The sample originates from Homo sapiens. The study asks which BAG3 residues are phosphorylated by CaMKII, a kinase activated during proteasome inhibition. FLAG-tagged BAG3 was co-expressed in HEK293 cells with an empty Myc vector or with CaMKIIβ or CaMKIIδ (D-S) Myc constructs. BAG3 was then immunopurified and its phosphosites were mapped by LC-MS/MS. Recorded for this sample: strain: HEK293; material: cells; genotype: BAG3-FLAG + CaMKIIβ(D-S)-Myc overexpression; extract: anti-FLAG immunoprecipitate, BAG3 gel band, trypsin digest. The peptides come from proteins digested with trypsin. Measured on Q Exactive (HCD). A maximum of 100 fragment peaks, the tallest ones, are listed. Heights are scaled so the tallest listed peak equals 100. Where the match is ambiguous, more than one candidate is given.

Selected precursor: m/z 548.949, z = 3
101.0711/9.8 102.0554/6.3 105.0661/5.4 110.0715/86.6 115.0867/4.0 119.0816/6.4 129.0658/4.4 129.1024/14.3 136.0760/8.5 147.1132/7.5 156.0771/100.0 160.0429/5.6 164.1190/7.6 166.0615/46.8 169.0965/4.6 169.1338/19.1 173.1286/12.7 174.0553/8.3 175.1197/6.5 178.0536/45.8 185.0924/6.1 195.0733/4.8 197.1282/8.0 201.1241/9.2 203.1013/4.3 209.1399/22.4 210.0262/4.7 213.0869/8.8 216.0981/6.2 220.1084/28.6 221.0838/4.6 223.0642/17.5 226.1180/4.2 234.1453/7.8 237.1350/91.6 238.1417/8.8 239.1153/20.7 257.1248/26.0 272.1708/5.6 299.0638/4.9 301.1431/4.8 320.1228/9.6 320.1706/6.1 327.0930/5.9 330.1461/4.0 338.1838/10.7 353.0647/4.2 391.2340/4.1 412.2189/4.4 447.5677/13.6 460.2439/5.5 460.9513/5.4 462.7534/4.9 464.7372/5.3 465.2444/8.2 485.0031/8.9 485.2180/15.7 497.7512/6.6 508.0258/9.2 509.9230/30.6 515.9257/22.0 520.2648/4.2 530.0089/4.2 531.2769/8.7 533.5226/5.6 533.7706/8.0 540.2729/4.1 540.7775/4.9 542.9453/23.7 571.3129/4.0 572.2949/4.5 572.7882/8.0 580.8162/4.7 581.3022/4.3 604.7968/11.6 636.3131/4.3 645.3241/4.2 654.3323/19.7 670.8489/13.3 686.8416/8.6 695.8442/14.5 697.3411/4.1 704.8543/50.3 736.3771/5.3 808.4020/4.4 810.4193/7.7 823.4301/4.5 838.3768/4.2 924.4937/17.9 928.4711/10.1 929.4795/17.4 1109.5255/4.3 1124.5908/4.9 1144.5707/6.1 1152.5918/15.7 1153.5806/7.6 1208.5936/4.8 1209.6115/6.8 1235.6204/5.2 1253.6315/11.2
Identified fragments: 101.0711 -> Imm-Q; 110.0715 -> Imm-H; 129.0658 -> y2++; 156.0771 -> y1; 173.1286 -> int(TV-CO); 201.1241 -> int(TV); 209.1399 -> a2; 226.1180 -> int(PQ); 237.1350 -> b2; 239.1153 -> y2-H2O; 257.1248 -> y2; 320.1706 -> b3-H2O; 330.1461 -> int(PMT); 338.1838 -> b3; 485.2180 -> y4; 497.7512 -> y8++; 515.9257 -> y13+++; 542.9453 -> p-H2O+++; 572.2949 -> b10-NH3++; 580.8162 -> b10++; 604.7968 -> y10++; 645.3241 -> y11-H2O++; 654.3323 -> y11++; 695.8442 -> y12-H2O++; 704.8543 -> y12++; 736.3771 -> b13-H2O++; 1109.5255 -> y9; 1208.5936 -> y10
Top hit: VHTVVDRPQQPMTH, very strong
Elemental formula: C70H113N23O21S; Calculated monoisotopic mass: 1643.8202 Da; Share of listed intensity explained: 48%; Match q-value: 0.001; Taxon: Homo sapiens; Specificity: one end was not made by the enzyme; Order not fixed by the main ion series: R7-Q10, P11-M12